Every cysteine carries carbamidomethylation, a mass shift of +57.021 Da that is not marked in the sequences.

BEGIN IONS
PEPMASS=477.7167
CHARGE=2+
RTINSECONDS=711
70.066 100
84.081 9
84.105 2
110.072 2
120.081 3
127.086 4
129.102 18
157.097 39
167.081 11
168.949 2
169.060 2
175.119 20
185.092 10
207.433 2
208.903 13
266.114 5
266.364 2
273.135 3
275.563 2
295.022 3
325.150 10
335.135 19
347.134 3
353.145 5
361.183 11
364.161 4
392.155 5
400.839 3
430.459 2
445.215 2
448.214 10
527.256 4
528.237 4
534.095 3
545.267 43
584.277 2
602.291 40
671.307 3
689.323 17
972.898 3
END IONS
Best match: (-17.03)-QGPSGPSGER
Est. probability: 0.99
Formula: C38H59N13O16 | Calculated monoisotopic mass: 953.4203 Da | Mass error: -1.5 ppm | Backbone bonds with an ion: 7 of 9 | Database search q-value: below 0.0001 | From protein: Collagen type I alpha 1 chain (COL1A1, A0ABI7YWL3) | Observed mass: 953.419 Da | Order not shown by the fragments: Q1-G2, G8-E9
Peak annotations:
  175.119 y1 +R
  361.183 y3 +GE
  448.214 y4 +S
  545.267 y5 +P
  273.135 y5²⁺
  602.291 y6 +G
  689.323 y7 +S
  169.060 b2 +(-17.03)-QG
  266.114 b3 +P
  353.145 b4 +S
  527.256 y5-H2O
  528.237 y5-NH3
  584.277 y6-H2O
  671.307 y7-H2O
  335.135 b4-H2O
  392.155 b5-H2O
  325.150 a4
  157.097 internal PS-CO
  167.081 internal PS-H2O
  185.092 internal PS
  70.066 immonium P

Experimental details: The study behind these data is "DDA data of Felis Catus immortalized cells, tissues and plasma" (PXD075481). organism=Felis catus. The proteins underwent trypsin digestion. Peptides were fragmented with HCD and the spectra were recorded on Q Exactive HF.